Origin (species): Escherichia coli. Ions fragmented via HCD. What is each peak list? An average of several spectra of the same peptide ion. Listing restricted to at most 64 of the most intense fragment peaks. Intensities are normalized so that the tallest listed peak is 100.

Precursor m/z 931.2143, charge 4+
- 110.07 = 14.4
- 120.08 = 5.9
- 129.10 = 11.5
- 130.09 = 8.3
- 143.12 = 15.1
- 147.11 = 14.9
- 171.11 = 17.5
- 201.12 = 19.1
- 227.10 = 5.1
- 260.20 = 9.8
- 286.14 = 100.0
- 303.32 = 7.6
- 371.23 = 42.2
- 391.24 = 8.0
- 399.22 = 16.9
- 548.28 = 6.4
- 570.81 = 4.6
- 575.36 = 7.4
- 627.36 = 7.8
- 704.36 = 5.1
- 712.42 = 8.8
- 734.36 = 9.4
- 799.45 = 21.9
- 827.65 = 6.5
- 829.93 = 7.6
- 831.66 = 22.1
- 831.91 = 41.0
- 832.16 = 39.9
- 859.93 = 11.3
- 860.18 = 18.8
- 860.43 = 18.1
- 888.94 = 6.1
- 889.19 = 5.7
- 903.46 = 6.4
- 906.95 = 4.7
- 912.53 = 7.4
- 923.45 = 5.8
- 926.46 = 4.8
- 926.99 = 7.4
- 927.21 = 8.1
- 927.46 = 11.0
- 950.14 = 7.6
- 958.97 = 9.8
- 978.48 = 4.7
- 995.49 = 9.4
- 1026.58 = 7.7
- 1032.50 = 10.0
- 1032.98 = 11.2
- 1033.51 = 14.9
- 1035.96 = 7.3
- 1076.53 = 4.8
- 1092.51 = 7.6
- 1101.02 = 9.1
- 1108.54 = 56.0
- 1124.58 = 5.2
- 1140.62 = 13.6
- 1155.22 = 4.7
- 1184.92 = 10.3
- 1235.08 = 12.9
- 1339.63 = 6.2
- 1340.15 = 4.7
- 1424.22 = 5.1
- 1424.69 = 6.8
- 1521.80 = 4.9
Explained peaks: 147.11 (y1 +K), 260.20 (y2 +L), 391.24 (y3 +M), 575.36 (y5 +AL), 712.42 (y6 +H), 799.45 (y7 +S), 912.53 (y8 +L), 1026.58 (y9 +N), 1140.62 (y10 +N), 570.81 (y10 2+), 627.36 (y11 2+ +I), 923.45 (y16 2+), 958.97 (y17 2+ +A), 1032.50 (y18 2+ +F), 1101.02 (y19 2+ +H), 734.36 (y19 3+), 995.49 (y26 3+), 1108.54 (y29 3+ +PEL), 859.93 (y30 4+ +I), 171.11 (b2 +VA), 286.14 (b3 +D), 399.22 (b4 +I), 1521.80 (b14), 829.93 (b15 2+ +H), 903.46 (b16 2+ +F), 1235.08 (b22 2+), 129.10 (y1-H2O), 130.09 (y1-NH3), 1092.51 (y19-NH3 2+), 1339.63 (b24-H2O 2+), 143.12 (a2), 371.23 (a4), 201.12 (internal LS), 227.10 (internal PE), 548.28 (internal PELHA), 110.07 (H immonium), 120.08 (F immonium), 860.18 (y30 4+ isotope), 860.43 (y30 4+ 2nd isotope), 1032.98 (y18 2+ isotope), 1340.15 (b24-H2O 2+ isotope)
Candidates, best first:
* VADIPELHAVSEFIHFAC[Carbamidomethyl]TSEDINNLSHALMLK [confident, 99%]
Calculated monoisotopic mass: 3720.8280 Da
Bonds covered: 18 of 32
Order not fixed by the main ion series: V1-A2, P5-L7, H8-I14, C18-D22, A29-L30